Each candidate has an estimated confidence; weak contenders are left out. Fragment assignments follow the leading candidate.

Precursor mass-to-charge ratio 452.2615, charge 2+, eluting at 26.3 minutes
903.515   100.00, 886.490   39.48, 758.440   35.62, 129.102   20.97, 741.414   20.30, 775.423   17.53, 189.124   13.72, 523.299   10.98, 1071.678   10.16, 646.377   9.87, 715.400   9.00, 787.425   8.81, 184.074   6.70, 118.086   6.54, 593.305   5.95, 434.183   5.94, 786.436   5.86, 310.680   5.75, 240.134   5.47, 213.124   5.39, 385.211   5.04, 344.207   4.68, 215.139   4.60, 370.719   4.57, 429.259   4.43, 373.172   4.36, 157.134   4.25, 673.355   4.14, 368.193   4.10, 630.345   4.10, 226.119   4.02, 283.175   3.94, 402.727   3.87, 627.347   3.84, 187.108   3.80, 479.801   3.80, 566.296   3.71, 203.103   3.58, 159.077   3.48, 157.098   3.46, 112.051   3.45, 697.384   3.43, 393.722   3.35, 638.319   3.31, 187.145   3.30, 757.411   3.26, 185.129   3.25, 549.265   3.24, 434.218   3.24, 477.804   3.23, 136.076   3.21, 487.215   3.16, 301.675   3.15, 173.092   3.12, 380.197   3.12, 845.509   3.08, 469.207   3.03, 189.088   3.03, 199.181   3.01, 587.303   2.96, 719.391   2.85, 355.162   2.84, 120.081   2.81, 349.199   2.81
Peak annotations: [(118.086, "y_1 +V"), (189.124, "y_2 +A"), (646.377, "y_6"), (775.423, "y_7 +E"), (373.172, "b_3 +KED"), (715.400, "b_6 +KTL"), (786.436, "b_7 +A"), (393.722, "b_7^2+"), (757.411, "y_7-H2O"), (240.134, "b_2-H2O"), (355.162, "b_3-H2O"), (697.384, "b_6-H2O"), (349.199, "b_6-H2O^2+"), (385.211, "b_7-NH3^2+"), (758.440, "a_7"), (903.515, "precursor")]
Candidate sequences:
* KEDKTLAV (confidence 0.98)
Monoisotopic mass: 902.5073 Da; Error: +1.3 ppm; Matched intensity: 46%; Bond coverage: 5 of 7; Protein: Solute carrier organic anion transporter family member 2B1 (SLCO2B1, O94956); Protein's organism: Homo sapiens; Measured neutral mass: 902.508 Da; Order not shown by the fragments: K4-L6

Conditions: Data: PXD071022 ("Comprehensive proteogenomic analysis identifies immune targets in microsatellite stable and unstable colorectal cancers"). The origin of the sample is Homo sapiens. Experimental condition: material: primary tumor tissue (large intestine); clinical group: mucinous adenocarcinoma; extract: HLA class I peptides (W6/32 immunoprecipitation). Which protease was used? None; the peptides were measured undigested. The instrument was Orbitrap Ascend.